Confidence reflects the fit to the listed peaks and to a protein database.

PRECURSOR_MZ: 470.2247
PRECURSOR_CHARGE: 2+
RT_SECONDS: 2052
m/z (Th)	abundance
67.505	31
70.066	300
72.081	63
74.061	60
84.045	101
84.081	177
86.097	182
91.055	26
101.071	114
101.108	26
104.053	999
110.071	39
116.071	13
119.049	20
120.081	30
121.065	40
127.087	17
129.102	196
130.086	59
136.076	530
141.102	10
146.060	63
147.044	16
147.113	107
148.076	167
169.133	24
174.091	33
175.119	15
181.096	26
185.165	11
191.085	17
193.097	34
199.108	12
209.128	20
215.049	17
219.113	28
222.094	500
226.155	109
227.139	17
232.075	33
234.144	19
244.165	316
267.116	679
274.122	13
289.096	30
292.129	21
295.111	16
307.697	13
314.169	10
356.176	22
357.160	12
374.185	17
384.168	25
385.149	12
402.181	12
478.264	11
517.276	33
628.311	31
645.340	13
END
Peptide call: MYQCGLPK
Probability: 95%
Other candidates: none
Mods: none; Chemical formula: C41H66N10O11S2; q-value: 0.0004; Organism: Priestia megaterium; Residues whose order the peaks leave open: M1-Y2, C4-L6
Fragment assignments: y1 147.11; y2 244.17; y5 517.28; y6 645.34; b2 295.11; y1-H2O 129.10; y1-NH3 130.09; y2-H2O 226.16; y2-NH3 227.14; y6-NH3 628.31; a2 267.12; int QC 232.08; int CGL 274.12; int QCG 289.10; int YQ 292.13; int QCGL 402.18; Imm-P 70.07; Imm-Q-NH3 84.05; Imm-K-NH3 84.08; Imm-L/I 86.10; Imm-Q 101.07; Imm-K 101.11; Imm-M 104.05; Imm-Y 136.08

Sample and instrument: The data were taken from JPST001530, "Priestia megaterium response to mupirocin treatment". In terms of species, the sample is from Priestia megaterium NBRC 15308 = ATCC 14581. The sample: strain: NBRC 15308 (ATCC 14581). Proteins were proteolysed with trypsin. Instrument | Q Exactive.